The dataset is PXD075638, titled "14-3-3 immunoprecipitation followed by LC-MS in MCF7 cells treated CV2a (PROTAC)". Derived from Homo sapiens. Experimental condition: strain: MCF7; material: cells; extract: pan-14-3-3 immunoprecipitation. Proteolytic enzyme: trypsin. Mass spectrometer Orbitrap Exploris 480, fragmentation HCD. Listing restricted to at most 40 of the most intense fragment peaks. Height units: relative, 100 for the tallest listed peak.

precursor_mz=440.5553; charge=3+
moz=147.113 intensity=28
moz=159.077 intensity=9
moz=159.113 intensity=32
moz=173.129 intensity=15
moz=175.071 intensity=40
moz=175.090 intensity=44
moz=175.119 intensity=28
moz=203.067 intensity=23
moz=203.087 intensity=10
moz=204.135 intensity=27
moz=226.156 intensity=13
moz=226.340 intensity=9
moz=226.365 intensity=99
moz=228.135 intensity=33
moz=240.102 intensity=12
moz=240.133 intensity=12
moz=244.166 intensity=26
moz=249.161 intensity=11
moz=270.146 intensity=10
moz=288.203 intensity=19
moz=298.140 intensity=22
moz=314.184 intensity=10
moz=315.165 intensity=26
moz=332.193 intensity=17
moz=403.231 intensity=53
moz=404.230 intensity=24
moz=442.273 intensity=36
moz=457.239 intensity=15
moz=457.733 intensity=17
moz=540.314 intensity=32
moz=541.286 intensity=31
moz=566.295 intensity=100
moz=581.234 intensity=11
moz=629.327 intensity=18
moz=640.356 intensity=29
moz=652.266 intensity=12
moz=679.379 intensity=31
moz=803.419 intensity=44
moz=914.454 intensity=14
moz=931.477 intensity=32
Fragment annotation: 175.119 y1 +R | 404.230 y3 +TQ | 541.286 y4 +H | 640.356 y5 +V | 803.419 y6 +Y | 931.477 y7 +Q | 203.087 b2 +MA | 914.454 y7-NH3 | 457.239 y7-H2O(2+) | 457.733 y7-NH3(2+) | 175.090 a2 | 315.165 int(SVQ)
Best candidate: MASVQYVHTQR (secure, 99%)
Modifications: none
Precursor error: -0.9 ppm
Bonds covered: 7 of 10
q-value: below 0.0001
Taxon: Homo sapiens
Residues whose order the peaks leave open: M1-A2, S3-V4, T9-Q10